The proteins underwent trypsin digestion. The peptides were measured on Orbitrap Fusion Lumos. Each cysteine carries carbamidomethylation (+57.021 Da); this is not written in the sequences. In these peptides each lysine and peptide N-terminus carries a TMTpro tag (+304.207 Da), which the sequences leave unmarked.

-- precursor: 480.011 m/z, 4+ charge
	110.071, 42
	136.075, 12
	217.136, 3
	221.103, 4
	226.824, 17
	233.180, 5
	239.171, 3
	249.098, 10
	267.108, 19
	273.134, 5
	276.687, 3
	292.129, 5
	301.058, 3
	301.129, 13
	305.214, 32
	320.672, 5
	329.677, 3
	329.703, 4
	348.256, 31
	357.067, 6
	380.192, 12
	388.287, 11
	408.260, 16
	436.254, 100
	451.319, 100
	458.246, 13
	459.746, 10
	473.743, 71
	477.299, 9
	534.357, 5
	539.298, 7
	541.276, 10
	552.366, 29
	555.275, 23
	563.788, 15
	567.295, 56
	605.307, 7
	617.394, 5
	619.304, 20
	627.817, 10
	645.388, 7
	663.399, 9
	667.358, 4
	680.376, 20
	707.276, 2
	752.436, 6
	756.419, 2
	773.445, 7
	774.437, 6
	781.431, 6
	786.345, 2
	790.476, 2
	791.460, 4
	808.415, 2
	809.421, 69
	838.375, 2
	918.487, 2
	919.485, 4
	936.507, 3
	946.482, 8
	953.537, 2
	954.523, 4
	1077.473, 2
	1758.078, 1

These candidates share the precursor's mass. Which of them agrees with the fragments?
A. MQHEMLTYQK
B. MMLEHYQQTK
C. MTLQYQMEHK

The answer is MMLEHYQQTK, option B. b and y ions matched in the spectrum: 2 for A, 11 for B and 2 for C.

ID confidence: very high
Peak identities: {"immonium H": 110.071, "immonium Y": 136.075, "int(EH-H2O)": 249.098, "int(EH)": 267.108, "int(HY-CO)": 273.134, "y2++": 276.687, "int(YQ)": 292.129, "int(HY)": 301.129, "whole tag": 305.214, "int(LEH)": 380.192, "a1": 408.260, "b1": 436.254, "y1": 451.319, "b5++": 473.743, "y2-H2O": 534.357, "a2": 539.298, "y2": 552.366, "b6++": 555.275, "b2": 567.295, "b7++": 619.304, "y3-NH3": 663.399, "y8-NH3++": 667.358, "b3": 680.376, "a4": 781.431, "y4-H2O": 790.476, "y4-NH3": 791.460, "b4": 809.421, "a5": 918.487, "b5": 946.482, "y5-H2O": 953.537, "y5-NH3": 954.523}